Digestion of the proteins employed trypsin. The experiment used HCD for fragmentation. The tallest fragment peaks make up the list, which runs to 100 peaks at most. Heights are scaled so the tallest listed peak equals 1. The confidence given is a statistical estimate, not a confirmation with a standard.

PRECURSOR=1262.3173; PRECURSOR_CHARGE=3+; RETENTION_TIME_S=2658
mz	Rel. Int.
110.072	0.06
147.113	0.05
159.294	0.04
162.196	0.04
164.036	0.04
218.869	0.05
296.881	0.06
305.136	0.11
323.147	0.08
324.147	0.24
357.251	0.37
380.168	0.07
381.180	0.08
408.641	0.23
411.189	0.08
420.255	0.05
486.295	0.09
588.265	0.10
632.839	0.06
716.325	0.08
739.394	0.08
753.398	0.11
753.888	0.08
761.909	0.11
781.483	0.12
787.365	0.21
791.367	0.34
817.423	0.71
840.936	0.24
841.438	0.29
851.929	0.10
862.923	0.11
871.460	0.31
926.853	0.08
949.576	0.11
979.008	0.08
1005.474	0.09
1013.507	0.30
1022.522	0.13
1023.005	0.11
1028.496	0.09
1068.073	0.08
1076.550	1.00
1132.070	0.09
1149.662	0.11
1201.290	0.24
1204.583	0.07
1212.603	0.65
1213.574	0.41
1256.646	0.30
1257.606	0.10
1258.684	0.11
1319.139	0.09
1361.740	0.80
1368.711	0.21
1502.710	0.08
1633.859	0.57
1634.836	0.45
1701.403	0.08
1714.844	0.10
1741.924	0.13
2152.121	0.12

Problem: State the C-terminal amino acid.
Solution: K, that is, lysine.

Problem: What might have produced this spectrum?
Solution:
* NAHGHAQAGALLQVHQPPESPPADPDEAPAPVVEPLK: 99%

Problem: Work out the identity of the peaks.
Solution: 147.11 y1 | 357.25 y3 | 486.30 y4 | 781.48 y7 | 949.58 y9 | 1149.66 y11 | 632.84 y12++ | 1361.74 y13 | 1741.92 y17 | 871.46 y17++ | 2152.12 y21 | 1076.55 y21++ | 1634.84 y32++ | 323.15 b3 | 380.17 b4 | 588.27 b6 | 716.33 b7 | 787.37 b8 | 1028.50 b11 | 1368.71 b14 | 753.40 b15++ | 1633.86 b16 | 817.42 b16++ | 979.01 b19++ | 1022.52 b20++ | 1212.60 b24++ | 1502.71 b30++ | 1714.84 b34++ | 1132.07 y22-NH3++ | 305.14 b3-H2O | 1013.51 b20-H2O++ | 1256.65 precursor-NH3+++ | 381.18 internal PPAD | 411.19 internal PPES | 110.07 imm(H)

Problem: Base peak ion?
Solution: The ion observed at m/z 1076.550 is y21++. It represents the last 21 residues (PPESPPADPDEAPAPVVEPLK), charge 2+.

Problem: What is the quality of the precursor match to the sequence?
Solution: The calculated m/z equals 1262.3062; accordingly, the error equals +8.8 ppm.

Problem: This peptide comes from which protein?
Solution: Obscurin-like protein 1 (OBSL1, O75147), residues 213 to 249.